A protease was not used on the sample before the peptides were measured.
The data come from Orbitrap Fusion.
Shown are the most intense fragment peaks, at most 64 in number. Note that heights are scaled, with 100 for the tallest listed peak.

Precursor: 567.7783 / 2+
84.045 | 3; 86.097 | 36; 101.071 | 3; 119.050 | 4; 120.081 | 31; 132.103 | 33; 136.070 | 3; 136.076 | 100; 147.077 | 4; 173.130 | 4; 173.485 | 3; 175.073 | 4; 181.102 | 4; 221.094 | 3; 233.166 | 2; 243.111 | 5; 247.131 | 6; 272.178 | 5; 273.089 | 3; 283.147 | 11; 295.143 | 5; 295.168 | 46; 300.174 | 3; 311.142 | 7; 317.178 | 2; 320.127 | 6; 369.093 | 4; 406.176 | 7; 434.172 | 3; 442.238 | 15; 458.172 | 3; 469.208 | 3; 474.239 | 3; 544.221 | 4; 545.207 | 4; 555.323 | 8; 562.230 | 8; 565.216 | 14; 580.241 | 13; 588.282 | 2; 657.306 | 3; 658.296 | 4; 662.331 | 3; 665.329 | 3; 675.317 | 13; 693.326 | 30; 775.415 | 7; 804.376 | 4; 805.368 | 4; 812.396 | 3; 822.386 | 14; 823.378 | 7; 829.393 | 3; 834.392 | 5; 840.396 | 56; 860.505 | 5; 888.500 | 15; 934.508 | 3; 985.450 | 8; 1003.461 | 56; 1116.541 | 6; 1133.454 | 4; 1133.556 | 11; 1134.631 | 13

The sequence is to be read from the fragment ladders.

Since the precursor at m/z 567.7783 has charge 2+, its neutral mass is 1133.542 Da.

y ions: C-terminus first, starting mass water plus a proton (19.018):
y1 132.103: +113.085 = L/I
y2 295.168: +163.065 = Y
y3 442.238: +147.070 = F
y4 555.323: +113.085 = L/I
Spacing between the final y ion and MH+: 579.23 = residues left unassigned

b-ion series, N-terminus onward, starting at 1.007 (a proton):
b2 175.073: +174.066 = a gap consistent with A + C, or S + S
b(n) 580.241: +405.168 = residues left unassigned
b(n) 693.326: +113.085 = L/I
b(n) 840.396: +147.070 = F
b(n) 1003.461: +163.065 = Y
From the final b ion to the full peptide (MH+, water subtracted): 113.08 = L/I

From these steps alone: {174.066}{405.168}LFYL. Each L may be isoleucine.

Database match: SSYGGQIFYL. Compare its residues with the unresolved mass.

- SS: calculated 174.064, observed 174.066
- YGGQ: calculated 405.165, observed 405.168
Whole peptide: calculated 1133.539 Da, measured 1133.542.

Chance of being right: 0.99
Assignments: 132.103 is y1 +L | 295.168 is y2 +Y | 442.238 is y3 +F | 555.323 is y4 +I | 175.073 is b2 +SS | 580.241 is b6 | 693.326 is b7 +I | 840.396 is b8 +F | 1003.461 is b9 +Y | 320.127 is b3-H2O | 434.172 is b5-H2O | 562.230 is b6-H2O | 675.317 is b7-H2O | 822.386 is b8-H2O | 985.450 is b9-H2O | 147.077 is a2 | 665.329 is a7 | 812.396 is a8 | 221.094 is int(YG) | 243.111 is int(GGQ) | 283.147 is int(FY-CO) | 311.142 is int(FY) | 406.176 is int(YGGQ) | 84.045 is imm(Q-NH3) | 86.097 is imm(L/I) | 101.071 is imm(Q) | 120.081 is imm(F) | 136.076 is imm(Y)